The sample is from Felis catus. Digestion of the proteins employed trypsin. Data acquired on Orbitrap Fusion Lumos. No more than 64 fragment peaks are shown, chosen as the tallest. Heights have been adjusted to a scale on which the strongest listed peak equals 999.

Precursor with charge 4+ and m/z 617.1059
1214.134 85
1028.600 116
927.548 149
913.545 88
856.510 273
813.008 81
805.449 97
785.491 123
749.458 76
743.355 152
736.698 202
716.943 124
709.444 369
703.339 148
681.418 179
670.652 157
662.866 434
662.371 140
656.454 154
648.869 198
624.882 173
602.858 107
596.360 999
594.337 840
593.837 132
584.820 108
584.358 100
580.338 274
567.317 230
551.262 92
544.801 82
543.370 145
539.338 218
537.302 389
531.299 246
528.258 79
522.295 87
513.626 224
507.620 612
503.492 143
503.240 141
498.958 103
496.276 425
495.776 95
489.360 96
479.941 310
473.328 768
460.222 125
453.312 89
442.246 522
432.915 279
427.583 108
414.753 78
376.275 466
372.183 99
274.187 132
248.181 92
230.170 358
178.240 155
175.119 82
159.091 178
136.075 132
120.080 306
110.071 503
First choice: [TMT6plex]-DDSSK[TMT6plex]PVHLTAFLGYK[TMT6plex], 0.99
Mods: a TMT 6/10/11-plex tag on the N-terminus, a TMT 6/10/11-plex tag on K5 and a TMT 6/10/11-plex tag on K16 | Molecular formula: C105[13C]12H184N23[15N]3O31 | Theoretical neutral mass: 2464.3934 Da | Share of listed intensity explained: 51% | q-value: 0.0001 | Source protein: Large ribosomal subunit protein uL3 (RPL3, A0ABI7YCV3) | Position in protein: 52-67 | Observed mass: 2464.394 Da
Fragment ions:
immonium H: 110.071
immonium F: 120.080
immonium Y: 136.075
intact tag: 230.170
y1: 376.275
b8^3+: 442.246
b2: 460.222
b9^3+: 479.941
b5^2+: 496.276
b10^3+: 513.626
b11^3+: 537.302
y2: 539.338
b6^2+: 544.801
b7^2+: 594.337
y3: 596.360
b8^2+: 662.866
y4: 709.444
b11^2+: 805.449
y5: 856.510
y6: 927.548
y7: 1028.600